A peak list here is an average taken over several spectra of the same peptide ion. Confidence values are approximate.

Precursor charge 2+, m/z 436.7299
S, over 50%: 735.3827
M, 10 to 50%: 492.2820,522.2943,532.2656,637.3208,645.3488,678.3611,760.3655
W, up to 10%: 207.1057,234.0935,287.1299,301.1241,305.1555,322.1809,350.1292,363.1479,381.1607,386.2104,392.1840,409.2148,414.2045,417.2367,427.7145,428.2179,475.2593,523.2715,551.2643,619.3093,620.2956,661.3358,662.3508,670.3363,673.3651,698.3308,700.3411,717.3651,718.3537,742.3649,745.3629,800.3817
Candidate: HGWGIFR
ID confidence: 99%
Modified residues: none; Chemical formula: C42H57N13O8; Bond coverage: 5 of 6; Residues whose order the peaks leave open: G4-I5
Matched peaks: 322.18: y2+ | 492.28: y4+ | 678.36: y5+ | 735.38: y6+ | 381.16: b3+ | 551.26: b5+ | 698.33: b6+ | 305.16: y2-NH3+ | 475.26: y4-NH3+ | 661.34: y5-NH3+ | 718.35: y6-NH3+ | 363.15: b3-H2O+ | 523.27: a5+ | 670.34: a6+ | 427.71: precursor-H2O++ | 301.12: internal-GWG | 414.20: internal-GWGI

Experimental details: Biological source: Zea mays. MS2 fragmentation method: CID.